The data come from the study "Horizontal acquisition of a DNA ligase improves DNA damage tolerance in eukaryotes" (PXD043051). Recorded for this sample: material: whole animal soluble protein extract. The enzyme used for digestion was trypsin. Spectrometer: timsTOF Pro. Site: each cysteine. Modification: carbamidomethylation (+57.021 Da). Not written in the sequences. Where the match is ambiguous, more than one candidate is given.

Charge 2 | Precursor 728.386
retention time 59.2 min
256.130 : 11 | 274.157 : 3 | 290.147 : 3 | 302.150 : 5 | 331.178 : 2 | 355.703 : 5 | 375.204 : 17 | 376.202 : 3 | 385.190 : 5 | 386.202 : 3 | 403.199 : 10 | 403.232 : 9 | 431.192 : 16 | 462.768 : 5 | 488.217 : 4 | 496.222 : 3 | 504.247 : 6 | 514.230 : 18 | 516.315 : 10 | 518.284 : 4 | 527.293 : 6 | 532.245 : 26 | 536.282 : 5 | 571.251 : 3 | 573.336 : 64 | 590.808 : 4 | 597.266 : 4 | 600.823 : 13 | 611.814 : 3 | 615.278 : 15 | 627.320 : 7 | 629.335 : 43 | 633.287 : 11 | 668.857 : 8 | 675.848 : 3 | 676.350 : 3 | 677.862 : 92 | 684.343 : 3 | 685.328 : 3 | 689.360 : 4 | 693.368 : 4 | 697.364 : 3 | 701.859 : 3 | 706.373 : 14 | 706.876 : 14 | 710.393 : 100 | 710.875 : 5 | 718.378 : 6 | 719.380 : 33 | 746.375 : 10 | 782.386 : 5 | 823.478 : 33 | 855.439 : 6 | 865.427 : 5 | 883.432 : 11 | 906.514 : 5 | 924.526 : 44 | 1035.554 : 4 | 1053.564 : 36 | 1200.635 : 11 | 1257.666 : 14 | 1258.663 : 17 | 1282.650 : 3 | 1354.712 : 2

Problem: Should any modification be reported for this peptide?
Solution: Modifications to report: none.

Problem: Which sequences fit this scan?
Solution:
1. TPGFETIHGLLDR (confidence 99%)

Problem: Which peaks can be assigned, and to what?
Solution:
710.393  y6
677.862  y12^2+
573.336  y5
924.526  y8
629.335  y11^2+
1053.564  y9
719.380  precursor-18^2+
823.478  y7
532.245  b5
514.230  b5-18
375.204  a4
1258.663  y11 13C
431.192  PGFE internal
615.278  b6-18
1257.666  y11
600.823  y10^2+
256.130  b3
883.432  b8
1200.635  y10
633.287  b6
516.315  y4
403.199  b4
746.375  b7
403.232  y3
668.857  y12-18^2+
504.247  a5
527.293  y9^2+
855.439  a8
718.378  a7
385.190  b4-18
355.703  y6^2+
302.150  PGF internal
906.514  y8-18
462.768  y8^2+
865.427  b8-18
693.368  y6-17
518.284  y9-18^2+
1035.554  y9-18
290.147  y2
386.202  y3-17
1354.712  y12